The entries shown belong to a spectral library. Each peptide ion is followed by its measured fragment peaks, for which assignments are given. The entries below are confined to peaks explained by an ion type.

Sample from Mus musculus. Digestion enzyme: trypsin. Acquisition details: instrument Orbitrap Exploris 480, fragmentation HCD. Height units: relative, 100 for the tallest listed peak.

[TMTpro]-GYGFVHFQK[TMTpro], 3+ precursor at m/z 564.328
```
(120.082,53.7) [Imm-F]
(136.077,5.2) [Imm-Y]
(209.141,4.8) [internal-VH-CO]
(237.137,6.3) [internal-VH]
(257.142,15.5) [internal-HF-CO]
(285.137,15.2) [internal-HF]
(305.217,19.7) [intact tag]
(362.238,7.8) [b(1)]
(413.197,4.5) [internal-HFQ]
(432.261,8.7) [y(4)²⁺]
(432.762,8.9) [y(4)²⁺ iso1]
(451.324,44.9) [y(1)]
(483.266,10.9) [b(6)²⁺]
(497.309,6.1) [a(2)]
(525.304,11.4) [b(2)]
(561.373,6.5) [y(2)-H2O]
(562.356,18.8) [y(2)-NH3]
(579.384,38.5) [y(2)]
(582.325,50.7) [b(3)]
(701.400,38.0) [a(4)]
(726.453,40.3) [y(3)]
(729.395,100.0) [b(4)]
(800.470,16.0) [a(5)]
(828.465,68.2) [b(5)]
(863.513,13.4) [y(4)]
(937.530,4.1) [a(6)]
(965.523,6.7) [b(6)]
```
Match confidence: 99%

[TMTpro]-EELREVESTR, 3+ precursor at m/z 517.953
```
(158.094,24.3) [y(1)-NH3]
(175.120,100.0) [y(1)]
(259.142,11.6) [y(2)-NH3]
(305.216,22.3) [intact tag]
(363.202,34.4) [y(3)]
(434.260,20.8) [b(1)]
(492.246,17.1) [y(4)]
(495.276,44.8) [y(8)²⁺]
(495.778,45.8) [y(8)²⁺ iso1]
(559.797,8.1) [y(9)²⁺]
(563.304,40.6) [b(2)]
(591.314,27.2) [y(5)]
(702.345,8.9) [y(6)-H2O]
(720.358,29.5) [y(6)]
(859.432,12.4) [y(7)-NH3]
(1101.563,10.5) [y(9)-NH3]
```
Match confidence: 99%